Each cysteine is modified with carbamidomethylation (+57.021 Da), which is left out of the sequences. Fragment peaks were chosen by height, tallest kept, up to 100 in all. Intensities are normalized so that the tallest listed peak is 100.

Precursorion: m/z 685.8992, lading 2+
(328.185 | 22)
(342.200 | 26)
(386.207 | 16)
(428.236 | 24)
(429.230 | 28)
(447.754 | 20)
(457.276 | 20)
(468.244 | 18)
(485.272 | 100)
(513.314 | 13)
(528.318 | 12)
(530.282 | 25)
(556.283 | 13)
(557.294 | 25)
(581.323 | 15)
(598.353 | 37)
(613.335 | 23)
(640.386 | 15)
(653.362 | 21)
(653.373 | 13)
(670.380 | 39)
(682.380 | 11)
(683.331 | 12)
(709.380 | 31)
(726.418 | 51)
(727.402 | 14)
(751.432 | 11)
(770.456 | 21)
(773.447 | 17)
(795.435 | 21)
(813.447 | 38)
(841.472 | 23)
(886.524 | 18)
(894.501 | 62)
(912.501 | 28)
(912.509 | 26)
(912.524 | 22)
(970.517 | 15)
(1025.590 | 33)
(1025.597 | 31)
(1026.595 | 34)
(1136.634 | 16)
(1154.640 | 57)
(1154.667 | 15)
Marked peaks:
773.447: y7+
886.524: y8+
386.207: b4+
485.272: b5+
598.353: b6+
726.418: b7+
813.447: b8+
912.509: b9+
1025.597: b10+
1154.640: b11+
328.185: y3-H2O+
468.244: b5-NH3+
581.323: b6-NH3+
709.380: b7-NH3+
795.435: b8-H2O+
894.501: b9-H2O+
1136.634: b11-H2O+
457.276: a5+
342.200: int(VLE)
1026.595: b10+ 13C
Peptide call: AISNVIQSVLEVV [99%]
Mods: none
Monoisotopic mass: 1369.7817 Da
Error: +1.6 ppm
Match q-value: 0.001
From protein: Uncharacterized protein (A0A6M4B9V7)
Residues: 155-167
Precursor neutral mass: 1369.784 Da
Cleavage: one end was not made by the enzyme
Stretches of unproven order: A1-N4

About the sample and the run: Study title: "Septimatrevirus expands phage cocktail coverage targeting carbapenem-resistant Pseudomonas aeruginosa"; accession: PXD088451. The protease used was trypsin. MS used: timsTOF HT.